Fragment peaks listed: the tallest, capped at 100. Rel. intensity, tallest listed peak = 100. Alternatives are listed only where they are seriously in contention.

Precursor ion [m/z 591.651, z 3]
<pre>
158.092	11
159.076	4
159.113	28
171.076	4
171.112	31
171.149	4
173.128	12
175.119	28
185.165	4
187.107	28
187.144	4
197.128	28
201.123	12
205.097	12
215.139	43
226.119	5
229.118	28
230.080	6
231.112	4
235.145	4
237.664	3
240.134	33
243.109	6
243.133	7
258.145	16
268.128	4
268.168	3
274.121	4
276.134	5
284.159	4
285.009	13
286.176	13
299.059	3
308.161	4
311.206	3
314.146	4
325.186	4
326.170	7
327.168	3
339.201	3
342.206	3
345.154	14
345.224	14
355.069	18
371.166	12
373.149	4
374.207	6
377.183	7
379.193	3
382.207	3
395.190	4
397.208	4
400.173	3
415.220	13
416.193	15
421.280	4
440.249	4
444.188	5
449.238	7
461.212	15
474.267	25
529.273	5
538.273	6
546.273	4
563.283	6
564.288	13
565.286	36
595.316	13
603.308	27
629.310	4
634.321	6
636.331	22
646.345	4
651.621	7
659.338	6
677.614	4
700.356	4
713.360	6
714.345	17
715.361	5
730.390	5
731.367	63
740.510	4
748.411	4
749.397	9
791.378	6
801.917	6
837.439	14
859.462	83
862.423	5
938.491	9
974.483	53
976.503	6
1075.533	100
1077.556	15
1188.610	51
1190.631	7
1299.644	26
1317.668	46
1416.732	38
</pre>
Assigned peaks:
175.12 → y1
345.22 → y3
474.27 → y4
603.31 → y5
731.37 → y6
859.46 → y7
974.48 → y8
1075.53 → y9
538.27 → y9++
1188.61 → y10
1317.67 → y11
659.34 → y11++
1416.73 → y12
801.92 → y14++
837.44 → y15++
171.11 → b2
258.15 → b3
158.09 → y1-NH3
713.36 → y6-H2O
714.35 → y6-NH3
1299.64 → y11-H2O
700.36 → y12-NH3++
749.40 → y13-H2O++
240.13 → b3-H2O
339.20 → b4-H2O
159.08 → internal AS
159.11 → internal SV-CO
187.11 → internal SV
187.14 → internal LT-CO
197.13 → internal LT-H2O
201.12 → internal VE-CO
215.14 → internal LT
229.12 → internal VE
243.13 → internal EL
286.18 → internal SVV
415.22 → internal SVVE
Peptide candidates:
* VASVVELTDKQEEAVR (very strong)
Mods: none | Chemical formula: C75H129N21O28 | Intensity explained: 67% | Bonds covered: 14 of 15 | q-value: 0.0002 | Residues the ladder does not order: A14-V15

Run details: Conditions of this sample: organism: Carassius carassius. Proteolysis: trypsin. Spectra were acquired on Q Exactive.